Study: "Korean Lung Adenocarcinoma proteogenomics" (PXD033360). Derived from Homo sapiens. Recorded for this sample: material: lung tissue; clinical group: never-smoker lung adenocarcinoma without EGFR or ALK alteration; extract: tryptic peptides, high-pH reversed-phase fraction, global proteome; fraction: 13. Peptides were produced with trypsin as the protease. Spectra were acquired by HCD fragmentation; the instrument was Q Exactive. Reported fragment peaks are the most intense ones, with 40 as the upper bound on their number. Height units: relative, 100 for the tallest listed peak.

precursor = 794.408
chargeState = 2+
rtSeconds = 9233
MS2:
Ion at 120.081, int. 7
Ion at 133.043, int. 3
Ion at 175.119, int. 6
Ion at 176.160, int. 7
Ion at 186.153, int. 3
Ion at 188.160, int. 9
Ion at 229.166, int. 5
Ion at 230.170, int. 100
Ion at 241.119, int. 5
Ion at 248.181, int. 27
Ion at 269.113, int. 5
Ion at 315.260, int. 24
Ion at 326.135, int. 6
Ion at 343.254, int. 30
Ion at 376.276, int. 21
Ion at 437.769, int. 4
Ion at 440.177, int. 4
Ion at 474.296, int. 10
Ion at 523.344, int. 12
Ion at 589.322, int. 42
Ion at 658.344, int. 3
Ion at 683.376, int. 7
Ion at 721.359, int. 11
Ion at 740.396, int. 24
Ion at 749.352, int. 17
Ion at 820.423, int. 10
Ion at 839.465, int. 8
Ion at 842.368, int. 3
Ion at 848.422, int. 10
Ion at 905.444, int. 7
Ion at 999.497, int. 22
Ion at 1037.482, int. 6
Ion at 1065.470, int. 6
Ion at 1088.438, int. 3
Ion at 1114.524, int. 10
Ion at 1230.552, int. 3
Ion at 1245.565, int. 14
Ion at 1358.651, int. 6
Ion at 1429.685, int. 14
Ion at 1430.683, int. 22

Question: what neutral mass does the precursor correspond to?
The m/z less the proton mass (1.00728), all multiplied by 2, is 1586.801 Da.

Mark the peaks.
whole tag = 230.170 | b3 = 589.322 | b1 = 343.254 | a1 = 315.260 | y4 = 740.396 | y6 = 999.497 | y1 = 376.276 | b4 = 749.352 | y8 = 1245.565 | y2 = 523.344 | a4 = 721.359 | b5 = 848.422 | a5 = 820.423 | b2 = 474.296 | y7 = 1114.524 | y5 = 839.465 | F immonium = 120.081 | y3 = 683.376 | b6 = 905.444 | a7 = 1037.482 | b7 = 1065.470 | C(cam) immonium = 133.043

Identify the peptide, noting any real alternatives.
[TMT6plex]-IMDC[Carbamidomethyl]VGC[Carbamidomethyl]FK[TMT6plex] - 99%

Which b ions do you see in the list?
b1, b2, b3, b4, b5, b6 and b7.

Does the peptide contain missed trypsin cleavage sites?
Zero.

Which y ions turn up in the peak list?
y1, y2, y3, y4, y5, y6, y7 and y8.

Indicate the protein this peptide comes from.
ERO1-like protein alpha (ERO1A, Q96HE7), residues 388 to 396.